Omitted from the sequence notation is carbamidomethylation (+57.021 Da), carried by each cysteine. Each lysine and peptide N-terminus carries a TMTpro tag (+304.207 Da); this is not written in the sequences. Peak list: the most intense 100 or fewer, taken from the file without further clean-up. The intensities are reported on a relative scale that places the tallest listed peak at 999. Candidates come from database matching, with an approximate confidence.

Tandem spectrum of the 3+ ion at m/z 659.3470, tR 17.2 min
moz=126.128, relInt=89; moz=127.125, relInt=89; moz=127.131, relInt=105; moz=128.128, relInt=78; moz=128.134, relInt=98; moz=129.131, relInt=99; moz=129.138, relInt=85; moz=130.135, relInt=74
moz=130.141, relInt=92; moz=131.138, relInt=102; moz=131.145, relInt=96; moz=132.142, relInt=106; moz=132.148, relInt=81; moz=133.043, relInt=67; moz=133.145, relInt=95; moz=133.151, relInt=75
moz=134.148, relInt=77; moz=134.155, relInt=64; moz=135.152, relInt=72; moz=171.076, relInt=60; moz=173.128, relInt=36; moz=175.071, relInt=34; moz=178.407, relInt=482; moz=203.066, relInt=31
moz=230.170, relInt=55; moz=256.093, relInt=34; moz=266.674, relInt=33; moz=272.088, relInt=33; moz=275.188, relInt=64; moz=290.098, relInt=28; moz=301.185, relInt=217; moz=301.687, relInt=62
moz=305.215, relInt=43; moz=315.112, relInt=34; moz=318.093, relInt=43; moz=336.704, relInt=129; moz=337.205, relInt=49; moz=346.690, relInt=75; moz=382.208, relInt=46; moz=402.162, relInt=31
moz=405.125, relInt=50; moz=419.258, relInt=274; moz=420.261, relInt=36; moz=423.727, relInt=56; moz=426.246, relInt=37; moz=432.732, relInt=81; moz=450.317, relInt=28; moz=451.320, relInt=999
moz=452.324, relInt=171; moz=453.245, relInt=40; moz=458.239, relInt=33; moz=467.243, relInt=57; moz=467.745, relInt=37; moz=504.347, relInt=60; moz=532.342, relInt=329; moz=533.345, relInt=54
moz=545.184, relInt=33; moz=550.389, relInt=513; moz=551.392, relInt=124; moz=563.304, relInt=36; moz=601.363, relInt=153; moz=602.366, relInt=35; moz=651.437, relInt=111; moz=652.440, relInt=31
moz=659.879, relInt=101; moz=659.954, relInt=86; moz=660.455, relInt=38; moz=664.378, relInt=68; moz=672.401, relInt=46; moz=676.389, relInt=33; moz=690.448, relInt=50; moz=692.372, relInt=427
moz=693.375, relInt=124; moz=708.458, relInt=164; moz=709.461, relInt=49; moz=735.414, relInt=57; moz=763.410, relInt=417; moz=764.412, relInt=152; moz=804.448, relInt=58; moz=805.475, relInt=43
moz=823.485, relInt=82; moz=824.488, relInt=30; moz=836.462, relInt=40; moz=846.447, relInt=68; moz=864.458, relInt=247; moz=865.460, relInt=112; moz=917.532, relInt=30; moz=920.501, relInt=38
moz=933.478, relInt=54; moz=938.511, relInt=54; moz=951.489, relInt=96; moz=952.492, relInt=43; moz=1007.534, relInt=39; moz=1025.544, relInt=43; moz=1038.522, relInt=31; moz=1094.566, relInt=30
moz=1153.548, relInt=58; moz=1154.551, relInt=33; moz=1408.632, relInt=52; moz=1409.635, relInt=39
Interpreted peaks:
| m/z | ion |
|---|---|
| 126.128 | tag reporter |
| 127.125 | tag reporter |
| 127.131 | tag reporter |
| 128.128 | tag reporter |
| 128.134 | tag reporter |
| 129.131 | tag reporter |
| 129.138 | tag reporter |
| 130.135 | tag reporter |
| 130.141 | tag reporter |
| 131.138 | tag reporter |
| 131.145 | tag reporter |
| 132.142 | tag reporter |
| 132.148 | tag reporter |
| 133.043 | imm. C(cam) |
| 133.145 | tag reporter |
| 133.151 | tag reporter |
| 134.148 | tag reporter |
| 134.155 | tag reporter |
| 135.152 | tag reporter |
| 175.071 | int(SS) |
| 203.066 | int(SD) |
| 272.088 | int(SSD-H2O) |
| 290.098 | int(SSD) |
| 305.215 | cleaved tag |
| 318.093 | int(SDD) |
| 405.125 | int(SSDD) |
| 419.258 | b1 |
| 420.261 | b1 iso1 |
| 451.320 | y1 |
| 452.324 | y1 iso1 |
| 504.347 | a2 |
| 532.342 | b2 |
| 533.345 | b2 iso1 |
| 550.389 | y2 |
| 551.392 | y2 iso1 |
| 651.437 | y3 |
| 652.440 | y3 iso1 |
| 664.378 | a3 |
| 690.448 | y4-H2O |
| 692.372 | b3 |
| 693.375 | b3 iso1 |
| 708.458 | y4 |
| 709.461 | y4 iso1 |
| 735.414 | a4 |
| 763.410 | b4 |
| 764.412 | b4 iso1 |
| 805.475 | y5-H2O |
| 823.485 | y5 |
| 824.488 | y5 iso1 |
| 836.462 | a5 |
| 846.447 | b5-H2O |
| 864.458 | b5 |
| 865.460 | b5 iso1 |
| 920.501 | y6-H2O |
| 933.478 | b6-H2O |
| 938.511 | y6 |
| 951.489 | b6 |
| 952.492 | b6 iso1 |
| 1007.534 | y7-H2O |
| 1025.544 | y7 |
| 1038.522 | b7 |
| 1094.566 | y8-H2O |
| 1153.548 | b8 |
| 1154.551 | b8 iso1 |
| 1408.632 | b11-H2O |
| 1409.635 | b11-H2O iso1 |
Leading candidate: NLCATSSDDGTVK, near certain
Modified residues: only the fixed ones | Formula: C69[13C]14H140N18[15N]4O30S | Error: +0.7 ppm | Intensity explained: 75% | From protein: Gem-associated protein 5 (GEMIN5, Q8TEQ6) | Specificity: one end was not made by the enzyme | Order not shown by the fragments: none

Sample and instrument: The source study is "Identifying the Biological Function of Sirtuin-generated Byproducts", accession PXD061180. The sample was prepared from Homo sapiens. Sample details: strain: HCT116; material: cell lysate; extract: soluble fraction after 48-58 °C heat gradient; multiplexed treatments: water control, O-acetyl-ADP-ribose, ADP-ribose, nicotinamide, NAD, AMP (1 mM each). The peptides come from proteins digested with trypsin. The fragmentation method was HCD, and the measurements were made on Orbitrap Fusion Lumos.